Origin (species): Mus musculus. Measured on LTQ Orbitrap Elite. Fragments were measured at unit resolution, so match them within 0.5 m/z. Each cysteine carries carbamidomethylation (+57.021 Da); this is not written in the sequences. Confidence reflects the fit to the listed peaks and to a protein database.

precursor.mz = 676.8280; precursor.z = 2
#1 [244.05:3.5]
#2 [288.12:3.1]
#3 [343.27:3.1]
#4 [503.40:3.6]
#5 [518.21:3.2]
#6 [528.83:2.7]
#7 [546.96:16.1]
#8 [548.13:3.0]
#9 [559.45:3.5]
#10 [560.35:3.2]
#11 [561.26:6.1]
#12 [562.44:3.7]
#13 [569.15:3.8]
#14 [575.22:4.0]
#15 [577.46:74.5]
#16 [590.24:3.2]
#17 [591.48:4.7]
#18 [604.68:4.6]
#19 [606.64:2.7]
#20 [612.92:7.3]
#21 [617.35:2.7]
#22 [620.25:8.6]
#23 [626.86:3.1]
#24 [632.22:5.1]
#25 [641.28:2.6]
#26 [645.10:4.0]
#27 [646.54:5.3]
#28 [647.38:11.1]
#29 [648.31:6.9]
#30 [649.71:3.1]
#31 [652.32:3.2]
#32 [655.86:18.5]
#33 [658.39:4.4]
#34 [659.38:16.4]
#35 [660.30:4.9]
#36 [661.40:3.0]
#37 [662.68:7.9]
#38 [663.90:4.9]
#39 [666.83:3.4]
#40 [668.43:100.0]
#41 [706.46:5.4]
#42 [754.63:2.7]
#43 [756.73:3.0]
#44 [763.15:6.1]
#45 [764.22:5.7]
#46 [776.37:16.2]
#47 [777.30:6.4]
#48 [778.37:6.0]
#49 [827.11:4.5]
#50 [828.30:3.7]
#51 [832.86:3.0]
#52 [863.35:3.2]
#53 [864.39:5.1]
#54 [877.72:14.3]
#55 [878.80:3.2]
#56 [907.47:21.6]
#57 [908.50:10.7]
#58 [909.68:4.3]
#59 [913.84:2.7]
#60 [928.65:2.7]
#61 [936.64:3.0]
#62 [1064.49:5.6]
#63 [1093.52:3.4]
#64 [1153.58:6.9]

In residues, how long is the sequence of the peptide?
The peptide has 12 residues.

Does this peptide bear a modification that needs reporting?
No reportable modification.

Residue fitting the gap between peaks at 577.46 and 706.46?
Subtraction gives 129.00, which matches the residue mass of glutamate (E) (129.04).

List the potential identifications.
LFGKMEGSCPAR
Confidence: very high

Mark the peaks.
{"343.27": "y3", "503.40": "y4", "647.38": "y6", "776.37": "y7", "907.47": "y8", "546.96": "y10^2+", "620.25": "y11^2+", "577.46": "b5", "706.46": "b6", "559.45": "b5-H2O", "777.30": "y7 isotope", "908.50": "y8 isotope"}

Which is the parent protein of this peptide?
Transferrin receptor protein 1 (Tfrc, Q62351), residues 347 to 358.